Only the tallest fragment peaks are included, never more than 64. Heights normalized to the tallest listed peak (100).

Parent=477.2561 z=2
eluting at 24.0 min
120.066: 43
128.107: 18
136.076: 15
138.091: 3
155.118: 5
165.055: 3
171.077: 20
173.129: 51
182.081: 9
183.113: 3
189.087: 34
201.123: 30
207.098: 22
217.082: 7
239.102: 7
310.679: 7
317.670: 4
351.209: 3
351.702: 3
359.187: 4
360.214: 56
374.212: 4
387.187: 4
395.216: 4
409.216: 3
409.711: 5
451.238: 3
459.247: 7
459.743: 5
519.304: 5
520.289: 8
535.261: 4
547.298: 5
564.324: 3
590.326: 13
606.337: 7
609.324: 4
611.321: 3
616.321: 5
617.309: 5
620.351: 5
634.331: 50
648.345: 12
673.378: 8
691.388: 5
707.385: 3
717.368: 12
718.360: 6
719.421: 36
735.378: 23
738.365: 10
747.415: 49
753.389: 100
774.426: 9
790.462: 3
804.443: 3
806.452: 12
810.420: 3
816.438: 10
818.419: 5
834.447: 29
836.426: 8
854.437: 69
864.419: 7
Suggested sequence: VTYRNLST
Posterior probability: 0.99
Alternatives: -
Modifications: none
Molecular formula: C41H68N12O14
Calculated monoisotopic mass: 952.4978 Da
Backbone bonds with an ion: 7 of 7
Neutral mass: 952.498 Da
Order not fixed by the main ion series: none
Peak assignments:
120.066 y1
207.098 y2
590.326 y5
753.389 y6
854.437 y7
201.123 b2
520.289 b4
634.331 b5
317.670 b5^2+
747.415 b6
374.212 b6^2+
834.447 b7
189.087 y2-H2O
735.378 y6-H2O
836.426 y7-H2O
183.113 b2-H2O
616.321 b5-H2O
617.309 b5-NH3
816.438 b7-H2O
409.216 b7-NH3^2+
173.129 a2
606.337 a5
719.421 a6
806.452 a7
535.261 int TYRN
547.298 int YRNL
136.076 immonium Y

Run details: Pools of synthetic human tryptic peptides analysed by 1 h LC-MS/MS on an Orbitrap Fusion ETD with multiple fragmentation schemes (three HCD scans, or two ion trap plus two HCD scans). Sample details: run type: standard. Fragmentation mode: HCD. Origin: chemical peptide synthesis.